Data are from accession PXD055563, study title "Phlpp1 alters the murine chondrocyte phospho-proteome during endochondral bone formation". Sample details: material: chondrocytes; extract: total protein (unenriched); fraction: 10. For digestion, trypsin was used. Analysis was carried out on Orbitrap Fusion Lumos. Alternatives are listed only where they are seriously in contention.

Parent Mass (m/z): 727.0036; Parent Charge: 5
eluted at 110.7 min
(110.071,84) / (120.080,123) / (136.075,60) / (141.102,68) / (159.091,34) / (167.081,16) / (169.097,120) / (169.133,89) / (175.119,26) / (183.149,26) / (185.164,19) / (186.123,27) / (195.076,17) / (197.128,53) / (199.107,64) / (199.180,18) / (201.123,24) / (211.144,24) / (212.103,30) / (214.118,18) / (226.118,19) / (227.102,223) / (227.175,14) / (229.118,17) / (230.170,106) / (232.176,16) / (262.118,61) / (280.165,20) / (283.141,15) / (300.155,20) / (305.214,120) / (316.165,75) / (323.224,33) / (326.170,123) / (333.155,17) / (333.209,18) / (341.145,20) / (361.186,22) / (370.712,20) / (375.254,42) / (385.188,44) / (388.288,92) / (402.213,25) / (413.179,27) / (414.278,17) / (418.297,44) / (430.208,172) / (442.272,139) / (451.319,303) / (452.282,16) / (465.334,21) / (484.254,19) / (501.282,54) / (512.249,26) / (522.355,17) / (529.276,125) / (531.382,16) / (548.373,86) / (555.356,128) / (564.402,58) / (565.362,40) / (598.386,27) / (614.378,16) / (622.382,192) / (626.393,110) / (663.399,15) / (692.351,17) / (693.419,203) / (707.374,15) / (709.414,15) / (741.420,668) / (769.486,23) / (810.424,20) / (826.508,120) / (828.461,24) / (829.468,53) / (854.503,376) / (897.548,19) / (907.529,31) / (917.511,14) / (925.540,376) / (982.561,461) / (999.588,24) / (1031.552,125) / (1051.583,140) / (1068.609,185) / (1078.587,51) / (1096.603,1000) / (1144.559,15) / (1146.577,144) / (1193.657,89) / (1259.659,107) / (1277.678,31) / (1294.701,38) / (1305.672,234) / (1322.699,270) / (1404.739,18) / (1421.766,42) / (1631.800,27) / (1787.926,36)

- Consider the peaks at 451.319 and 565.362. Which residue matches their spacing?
  gap=114.043; residue=asparagine (N); residue mass=114.043

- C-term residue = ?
  K, that is, lysine.

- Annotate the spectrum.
  110.07: Imm-H | 120.08: Imm-F | 141.10: internal PA-CO | 169.10: internal PA | 169.13: internal PV-CO | 183.15: internal LP-CO | 186.12: internal NV-CO | 197.13: internal PV | 199.11: internal PE-CO | 199.18: internal IL-CO | 201.12: internal DL-CO | 211.14: internal LP | 212.10: internal NP | 214.12: internal NV | 227.10: internal PE | 227.18: internal IL | 229.12: internal DL | 262.12: internal FN | 300.16: internal IAD | 305.21: whole tag | 316.17: internal PAF | 326.17: internal PEV | 333.16: internal AFN | 341.15: internal NPE | 361.19: internal FNV | 414.28: a1+ | 430.21: internal PAFN | 442.27: b1+ | 451.32: y1+ | 529.28: internal PAFNV | 555.36: b2+ | 565.36: y2+ | 622.38: y3+ | 626.39: b3+ | 693.42: y4+ | 741.42: b4+ | 810.42: y13++ | 826.51: a5+ | 854.50: b5+ | 897.55: a6+ | 907.53: b6-H2O+ | 917.51: y6+ | 925.54: b6+ | 982.56: b7+ | 1031.55: y8+ | 1068.61: a8+ | 1078.59: b8-H2O+ | 1096.60: b8+ | 1146.58: y9+ | 1193.66: b9+ | 1259.66: y10+ | 1294.70: a10+ | 1305.67: b10-NH3+ | 1322.70: b10+ | 1404.74: b11-NH3+ | 1421.77: b11+ | 1787.93: y15+

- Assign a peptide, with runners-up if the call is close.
  1. [TMTpro]-HIADLAGNPEVILPVPAFNVIN[Deamidated]GGSHAGNK[TMTpro] [99%]

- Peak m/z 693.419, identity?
  m/z 693.419 is due to y4+, that is, the last 4 residues (AGNK), charge 1+.

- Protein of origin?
  Alpha-enolase (Eno1, P17182), residues 133 to 162 (shared; other genes: 1).